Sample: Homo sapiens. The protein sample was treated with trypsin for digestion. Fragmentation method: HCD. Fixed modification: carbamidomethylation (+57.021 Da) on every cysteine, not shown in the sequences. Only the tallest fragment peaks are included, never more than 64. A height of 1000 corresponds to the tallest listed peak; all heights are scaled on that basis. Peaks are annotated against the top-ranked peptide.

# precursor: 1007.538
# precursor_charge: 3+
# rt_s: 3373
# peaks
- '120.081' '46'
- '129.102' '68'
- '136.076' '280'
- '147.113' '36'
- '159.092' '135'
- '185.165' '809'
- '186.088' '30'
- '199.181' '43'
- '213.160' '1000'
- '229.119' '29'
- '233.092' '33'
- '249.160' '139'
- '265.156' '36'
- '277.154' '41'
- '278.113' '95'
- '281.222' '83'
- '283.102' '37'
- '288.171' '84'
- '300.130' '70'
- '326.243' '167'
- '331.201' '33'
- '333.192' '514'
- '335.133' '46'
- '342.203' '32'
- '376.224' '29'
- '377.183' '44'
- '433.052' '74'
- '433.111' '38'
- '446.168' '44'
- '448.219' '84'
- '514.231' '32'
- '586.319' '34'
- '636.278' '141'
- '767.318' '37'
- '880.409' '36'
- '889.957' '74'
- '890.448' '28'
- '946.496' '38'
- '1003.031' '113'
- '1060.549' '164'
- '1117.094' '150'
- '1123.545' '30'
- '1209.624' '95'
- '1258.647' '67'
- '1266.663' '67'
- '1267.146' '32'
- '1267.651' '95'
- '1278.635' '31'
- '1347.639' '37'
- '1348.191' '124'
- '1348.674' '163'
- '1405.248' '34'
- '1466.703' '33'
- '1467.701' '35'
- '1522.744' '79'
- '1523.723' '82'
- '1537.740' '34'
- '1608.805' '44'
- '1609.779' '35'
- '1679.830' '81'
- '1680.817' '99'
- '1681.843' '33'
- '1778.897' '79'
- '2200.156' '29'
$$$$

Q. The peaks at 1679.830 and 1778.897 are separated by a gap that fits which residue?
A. The gap equals 99.067 and corresponds to valine (V), which has a residue mass of 99.068.

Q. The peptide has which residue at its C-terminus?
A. Lysine, symbol K.

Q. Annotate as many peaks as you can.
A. 147.113 -> y1, 333.192 -> y2, 448.219 -> y3, 636.278 -> y5, 767.318 -> y6, 880.409 -> y7, 1123.545 -> y9, 1466.703 -> y12, 1537.740 -> y13, 1608.805 -> y14, 1679.830 -> y15, 1778.897 -> y16, 889.957 -> y16^2, 946.496 -> y17^2, 1003.031 -> y18^2, 1060.549 -> y19^2, 1117.094 -> y20^2, 1209.624 -> y22^2, 1266.663 -> y23^2, 1348.191 -> y24^2, 213.160 -> b2, 326.243 -> b3, 129.102 -> y1-H2O, 586.319 -> b5-NH3, 185.165 -> a2, 186.088 -> internal GQ, 229.119 -> internal LD, 249.160 -> internal IY-CO, 277.154 -> internal IY, 278.113 -> internal YN, 300.130 -> internal NGQ, 335.133 -> internal YNG, 342.203 -> internal LDI, 136.076 -> imm. Y, 159.092 -> imm. W, 1467.701 -> y12 13C

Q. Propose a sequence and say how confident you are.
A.
1) VLIYNGQLDIIVAAALTERSLMGMDWK (99%)

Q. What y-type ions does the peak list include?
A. y1, y2, y3, y5, y6, y7, y9, y12, y13, y14, y15, y16, y17, y18, y19, y20, y22, y23 and y24.

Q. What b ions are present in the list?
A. b2 and b3.